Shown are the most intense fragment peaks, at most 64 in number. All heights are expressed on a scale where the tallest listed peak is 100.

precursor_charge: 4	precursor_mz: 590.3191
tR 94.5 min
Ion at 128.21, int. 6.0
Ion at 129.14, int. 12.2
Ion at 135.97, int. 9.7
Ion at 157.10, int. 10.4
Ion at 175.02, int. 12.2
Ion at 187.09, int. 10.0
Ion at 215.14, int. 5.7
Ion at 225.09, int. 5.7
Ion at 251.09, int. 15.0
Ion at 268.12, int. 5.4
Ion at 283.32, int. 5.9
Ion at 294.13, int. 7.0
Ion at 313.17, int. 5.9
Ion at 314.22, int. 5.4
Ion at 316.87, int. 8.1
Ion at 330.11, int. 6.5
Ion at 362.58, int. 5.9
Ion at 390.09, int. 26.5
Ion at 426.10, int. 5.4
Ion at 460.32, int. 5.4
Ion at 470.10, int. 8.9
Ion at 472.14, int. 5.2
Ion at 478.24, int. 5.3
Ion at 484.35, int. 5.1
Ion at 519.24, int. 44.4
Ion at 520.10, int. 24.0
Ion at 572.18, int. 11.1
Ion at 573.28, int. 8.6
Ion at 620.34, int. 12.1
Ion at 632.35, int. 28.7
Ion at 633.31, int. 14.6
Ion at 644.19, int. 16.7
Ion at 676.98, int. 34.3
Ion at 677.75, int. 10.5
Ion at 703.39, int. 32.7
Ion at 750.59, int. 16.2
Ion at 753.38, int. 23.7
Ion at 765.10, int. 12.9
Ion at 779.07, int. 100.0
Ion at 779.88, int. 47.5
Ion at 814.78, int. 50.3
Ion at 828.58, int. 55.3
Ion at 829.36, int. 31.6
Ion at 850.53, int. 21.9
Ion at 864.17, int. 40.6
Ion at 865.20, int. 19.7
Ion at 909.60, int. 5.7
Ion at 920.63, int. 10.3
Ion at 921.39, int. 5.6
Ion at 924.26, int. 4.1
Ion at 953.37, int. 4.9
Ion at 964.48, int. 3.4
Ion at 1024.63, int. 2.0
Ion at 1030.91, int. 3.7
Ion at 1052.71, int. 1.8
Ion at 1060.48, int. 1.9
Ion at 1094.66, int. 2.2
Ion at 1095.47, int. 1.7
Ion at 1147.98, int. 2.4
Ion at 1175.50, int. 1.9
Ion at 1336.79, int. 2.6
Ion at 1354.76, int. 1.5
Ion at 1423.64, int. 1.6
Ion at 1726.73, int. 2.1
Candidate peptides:
- VDDLRDRIQQLFGVALESQR [secure]
Chemical formula: C101H168N32O33
Precursor error: +0.9 ppm
Bonds covered: 11 of 19
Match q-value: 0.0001
Measured neutral mass: 2357.247 Da
Residues whose order the peaks leave open: V1-D2, L4-Q10, S18-Q19
Interpreted peaks: y1 175.02, y3 390.09, y4 519.24, y5 632.35, y5^2+ 316.87, y6 703.39, b2 215.14, b3 330.11, b10^2+ 620.34, b11^2+ 676.98, b12^2+ 750.59, b13^2+ 779.07, b14^2+ 828.58, b15^2+ 864.17, b16^2+ 920.63, y1-18 157.10, b9-17 1094.66, a2 187.09, y5 isotope 633.31, b9-17 isotope 1095.47

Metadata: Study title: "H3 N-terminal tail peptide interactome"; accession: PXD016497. The sample was prepared from Xenopus laevis. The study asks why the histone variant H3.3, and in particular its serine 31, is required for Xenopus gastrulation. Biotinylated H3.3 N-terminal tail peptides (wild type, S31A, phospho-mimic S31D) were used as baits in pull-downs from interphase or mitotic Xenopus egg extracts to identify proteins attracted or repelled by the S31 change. Experimental condition: material: egg extract; extract: biotinylated H3.3 N-terminal tail peptide pull-down, streptavidin beads. Digestion enzyme: trypsin. MS/MS on Orbitrap Fusion, fragmentation by HCD. Fragments were measured at unit resolution, so match them within 0.5 m/z.